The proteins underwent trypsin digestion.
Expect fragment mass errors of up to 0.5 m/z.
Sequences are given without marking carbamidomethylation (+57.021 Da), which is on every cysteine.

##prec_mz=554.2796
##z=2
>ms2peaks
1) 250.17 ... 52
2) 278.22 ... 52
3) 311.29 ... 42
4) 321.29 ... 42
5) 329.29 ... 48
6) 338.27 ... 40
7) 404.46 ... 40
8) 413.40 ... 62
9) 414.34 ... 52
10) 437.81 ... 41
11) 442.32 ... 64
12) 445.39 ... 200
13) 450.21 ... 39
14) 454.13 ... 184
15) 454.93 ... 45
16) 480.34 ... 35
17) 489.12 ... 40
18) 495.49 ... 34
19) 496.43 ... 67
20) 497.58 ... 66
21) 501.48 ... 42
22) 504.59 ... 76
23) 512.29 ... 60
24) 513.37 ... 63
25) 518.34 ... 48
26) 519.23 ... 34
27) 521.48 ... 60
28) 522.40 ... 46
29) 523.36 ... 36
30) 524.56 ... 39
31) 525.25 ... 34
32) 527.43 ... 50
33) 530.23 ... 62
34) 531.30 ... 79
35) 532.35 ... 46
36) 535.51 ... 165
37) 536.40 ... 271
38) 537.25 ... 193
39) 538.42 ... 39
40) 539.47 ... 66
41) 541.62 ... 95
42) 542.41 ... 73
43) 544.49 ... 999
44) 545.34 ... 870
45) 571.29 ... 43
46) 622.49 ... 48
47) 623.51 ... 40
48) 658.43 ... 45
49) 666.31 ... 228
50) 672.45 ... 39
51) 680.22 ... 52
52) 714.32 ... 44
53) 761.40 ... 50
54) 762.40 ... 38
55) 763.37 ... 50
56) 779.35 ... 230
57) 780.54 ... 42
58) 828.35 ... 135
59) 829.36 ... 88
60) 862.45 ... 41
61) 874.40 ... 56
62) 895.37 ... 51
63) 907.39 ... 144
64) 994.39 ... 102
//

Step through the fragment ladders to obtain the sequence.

At charge 2+, a precursor m/z of 554.2796 gives a neutral mass of 1106.545 Da.

y series, read from the C-terminus, beginning at water plus a proton (19.018):
y(n) 321.29: +302.27 = an unread stretch
y(n) 450.21: +128.92 = E
y(n) 537.25: +87.04 = S
y(n) 666.31: +129.06 = E
y(n) 779.35: +113.04 = L/I
y(n) 907.39: +128.04 = K/Q
y(n) 994.39: +87.00 = S
Between the last y ion and the whole peptide (MH+): 113.16 = L/I

The b ladder begins at 1.007 (a proton) and is read from the N-terminus:
b(n) 329.29: +328.28 = an unread stretch
b(n) 442.32: +113.03 = L/I
b(n) 571.29: +128.97 = E
b(n) 658.43: +87.14 = S
b(n) 874.40: +215.97 = a gap (could be D + T, or E + S, in either order)
Subtracting water and the last b ion from MH+: 215.14 = a gap (could be K/Q + S, or N + T, in either order)

Between the cleavages of b 874.40 and y 321.29, by the precursor mass: 87.13 = S

Result: LS(K/Q)LESES{215.14}, incomplete where a mass is shown. L = Leu or Ile.

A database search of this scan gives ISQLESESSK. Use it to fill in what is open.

- SK: calculated 215.127, observed 215.14
Total: 1106.546 Da calculated, 1106.545 Da from the precursor.

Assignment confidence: 99%
Assigned peaks: 321.29 = y3 +SSK, 450.21 = y4 +E, 537.25 = y5 +S, 666.31 = y6 +E, 779.35 = y7 +L, 907.39 = y8 +Q, 454.13 = y8^2, 994.39 = y9 +S, 329.29 = b3 +ISQ, 442.32 = b4 +L, 571.29 = b5 +E, 658.43 = b6 +S, 874.40 = b8 +ES, 761.40 = y7-H2O, 445.39 = y8-H2O^2, 538.42 = y5 13C, 780.54 = y7 13C